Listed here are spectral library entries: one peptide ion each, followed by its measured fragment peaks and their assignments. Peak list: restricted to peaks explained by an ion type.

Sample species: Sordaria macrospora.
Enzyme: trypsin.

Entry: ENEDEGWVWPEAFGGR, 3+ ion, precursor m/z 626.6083
(159.092,0.559) "Imm-W"
(175.119,0.022) "y1"
(199.108,0.046) "internal PE-CO"
(226.082,0.034) "b2-H2O"
(227.103,0.058) "internal PE"
(244.108,0.022) "internal GW"
(245.076,0.019) "internal ED"
(286.154,0.018) "internal WV"
(289.162,0.029) "y3"
(298.139,0.038) "internal PEA"
(302.098,0.020) "internal DEG"
(436.229,0.061) "y4"
(470.151,0.021) "b4-H2O"
(507.267,0.264) "y5"
(618.299,0.014) "y6-H2O"
(636.309,0.150) "y6"
(656.216,0.017) "b6-H2O"
(716.336,0.028) "y7-NH3"
(733.363,1.000) "y7"
(832.308,0.012) "a7"
(843.275,0.053) "b7-NH3"
(860.299,0.032) "b7"
(919.442,0.151) "y8"
(942.352,0.017) "b8-NH3"
(959.373,0.040) "b8"
How sure: 0.99

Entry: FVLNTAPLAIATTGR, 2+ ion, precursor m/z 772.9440
(120.081,0.098) "Imm-F"
(175.119,0.018) "y1"
(198.088,0.014) "internal NT-H2O"
(216.098,0.041) "internal NT"
(219.149,0.193) "a2"
(228.134,0.044) "internal LN"
(247.144,0.194) "b2"
(269.126,0.017) "internal NTA-H2O"
(282.182,0.023) "internal APL"
(287.136,0.018) "internal NTA"
(311.170,0.051) "internal LNT-H2O"
(329.183,0.043) "internal LNT"
(360.229,0.027) "b3"
(400.219,0.012) "internal LNTA"
(434.239,0.017) "y4"
(450.269,0.013) "y9^2+"
(505.274,0.056) "y5"
(527.306,0.017) "y11-H2O^2+"
(601.338,0.010) "y6-NH3"
(618.358,0.062) "y6"
(628.343,0.022) "b6-H2O"
(629.331,0.018) "b6-NH3"
(689.399,0.054) "y7"
(802.474,0.032) "y8"
(882.502,0.013) "y9-NH3"
(899.531,1.000) "y9"
(970.569,0.241) "y10"
(1071.616,0.199) "y11"
(1167.656,0.039) "y12-H2O"
(1168.644,0.044) "y12-NH3"
(1185.657,0.234) "y12"
(1281.727,0.035) "y13-NH3"
(1298.745,0.148) "y13"
How sure: 0.99

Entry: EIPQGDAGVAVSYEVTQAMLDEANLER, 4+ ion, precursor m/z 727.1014
(201.121,0.044) "internal VT"
(215.139,0.355) "a2"
(223.108,0.119) "internal SY-CO"
(225.122,0.051) "b2-H2O"
(230.114,0.069) "internal TQ"
(243.134,0.117) "b2"
(251.102,0.074) "internal SY"
(283.139,0.035) "internal PQG"
(293.112,0.081) "internal YE"
(301.151,0.034) "internal TQA"
(304.161,0.072) "y2"
(380.145,0.197) "internal SYE"
(398.167,0.226) "internal PQGD"
(417.244,0.049) "y3"
(469.203,0.068) "internal PQGDA"
(479.212,0.098) "internal VSYE"
(526.223,0.090) "internal PQGDAG"
(531.289,0.186) "y4"
(602.325,0.411) "y5"
(731.362,0.489) "y6"
(768.352,0.124) "b8"
(846.393,1.000) "y7"
(867.411,0.291) "b9"
(938.452,0.247) "b10"
(959.478,0.673) "y8"
(1090.518,0.384) "y9"
(1161.563,0.472) "y10"
(1272.574,0.063) "y11-NH3"
How sure: 0.99

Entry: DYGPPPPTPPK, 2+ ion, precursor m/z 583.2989
(84.081,0.033) "Imm-K-NH3"
(88.040,0.018) "a1"
(127.086,0.293) "internal GP-CO"
(129.102,0.065) "y1-H2O"
(130.086,0.024) "y1-NH3"
(136.076,0.097) "Imm-Y"
(147.112,0.042) "y1"
(155.081,0.323) "internal GP"
(167.118,0.026) "internal PP-CO"
(195.112,0.043) "internal PP"
(244.165,0.077) "y2"
(251.103,0.925) "a2"
(252.134,0.066) "internal GPP"
(279.097,0.231) "b2"
(318.106,0.027) "b3-H2O"
(318.689,0.081) "y6^2+"
(323.207,0.035) "y3-H2O"
(336.119,0.084) "b3"
(341.218,0.386) "y3"
(349.185,0.039) "internal GPPP"
(367.215,0.215) "y7^2+"
(393.213,0.063) "internal PPPT"
(415.742,0.461) "y8^2+"
(433.170,0.038) "b4"
(444.252,0.025) "y9^2+"
(490.267,0.076) "internal PPPPT"
(521.308,0.024) "y5-H2O"
(530.222,0.014) "b5"
(539.318,0.070) "y5"
(618.363,0.061) "y6-H2O"
(636.371,0.542) "y6"
(715.415,0.078) "y7-H2O"
(733.423,1.000) "y7"
(812.463,0.015) "y8-H2O"
(830.476,0.321) "y8"
(887.498,0.399) "y9"
How sure: 0.99

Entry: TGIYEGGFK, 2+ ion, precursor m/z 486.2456
(74.060,0.294) "a1"
(84.045,0.038) "Imm-E-H2O"
(84.081,0.064) "Imm-K-NH3"
(86.097,1.000) "Imm-L/I"
(102.055,0.018) "Imm-E"
(120.081,0.054) "Imm-F"
(129.102,0.120) "y1-H2O"
(130.086,0.035) "y1-NH3"
(136.076,0.118) "Imm-Y"
(143.118,0.078) "internal GI-CO"
(147.113,0.096) "y1"
(159.076,0.216) "b2"
(171.113,0.013) "internal GI"
(244.094,0.013) "internal EGG"
(244.165,0.102) "a3"
(254.149,0.022) "b3-H2O"
(272.161,0.061) "b3"
(293.113,0.036) "internal YE"
(294.183,0.050) "y2"
(350.137,0.010) "internal YEG"
(351.203,0.037) "y3"
(407.159,0.017) "internal YEGG"
(408.224,0.267) "y4"
(519.256,0.043) "y5-H2O"
(537.267,0.197) "y5"
(700.330,0.636) "y6"
(813.413,0.101) "y7"
(870.444,0.124) "y8"
How sure: 0.99